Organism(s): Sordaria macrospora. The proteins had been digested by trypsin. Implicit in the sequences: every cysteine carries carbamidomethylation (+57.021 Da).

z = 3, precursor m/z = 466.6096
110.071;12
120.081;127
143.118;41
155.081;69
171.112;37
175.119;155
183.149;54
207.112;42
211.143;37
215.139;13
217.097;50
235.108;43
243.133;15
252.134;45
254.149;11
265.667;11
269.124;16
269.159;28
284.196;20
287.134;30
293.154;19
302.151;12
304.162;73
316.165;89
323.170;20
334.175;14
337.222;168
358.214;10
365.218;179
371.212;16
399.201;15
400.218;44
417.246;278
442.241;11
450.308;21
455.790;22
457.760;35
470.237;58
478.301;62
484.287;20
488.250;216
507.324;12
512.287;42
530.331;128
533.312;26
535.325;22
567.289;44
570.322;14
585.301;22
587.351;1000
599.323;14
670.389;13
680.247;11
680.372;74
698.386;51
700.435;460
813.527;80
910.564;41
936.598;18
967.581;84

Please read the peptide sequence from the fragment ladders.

From precursor m/z 466.6096 and charge 3+, the neutral mass comes to 1396.807 Da.

The y-ion series, read from the C-terminus, with a start of 19.018 (water plus a proton):
y1 175.119: +156.101 = R
y2 304.162: +129.043 = E
y3 417.246: +113.084 = L/I
y4 530.331: +113.085 = L/I
y5 587.351: +57.020 = G
y6 700.435: +113.084 = L/I
y7 813.527: +113.092 = L/I
y8 910.564: +97.037 = P
Mass difference, last y ion to MH+: 487.25 = unidentified residues

b-ion series, N-terminus onward, starting at 1.007 (a proton):
b2 235.108: +234.101 = a mass that would fit A + Y, or F + S, or H + P
b3 334.175: +99.067 = V
b5 488.250: +154.075 = a mass that would fit G + P
b6 585.301: +97.051 = P
b7 698.386: +113.085 = L/I

The steps fix <234.101>V<154.075>PLLGLLER, where a mass stands for residues that they leave open. L = Leu or Ile.

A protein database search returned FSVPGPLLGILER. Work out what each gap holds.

234.101 = FS (calculated 234.100)
154.075 = PG (calculated 154.074)
The peptide's calculated mass is 1396.808 Da.

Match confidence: 99%
Interpreted peaks:
- 120.081: immonium F
- 143.118: int. LG-28
- 155.081: int. PG
- 171.112: int. LG
- 175.119: y1
- 183.149: int. PL-28
- 207.112: a2
- 211.143: int. PL
- 215.139: int. LE-28
- 217.097: b2-18
- 235.108: b2
- 243.133: int. LE
- 252.134: int. PGP
- 254.149: int. VPG
- 265.667: y4(2+)
- 284.196: int. LLG
- 287.134: y2-17
- 304.162: y2
- 316.165: b3-18
- 334.175: b3
- 365.218: int. PGPL
- 400.218: y3-17
- 417.246: y3
- 455.790: y8(2+)
- 470.237: b5-18
- 478.301: int. PGPLL
- 488.250: b5
- 530.331: y4
- 535.325: int. PGPLLG
- 567.289: b6-18
- 570.322: y5-17
- 585.301: b6
- 587.351: y5
- 670.389: a7
- 680.372: b7-18
- 698.386: b7
- 700.435: y6
- 813.527: y7
- 910.564: y8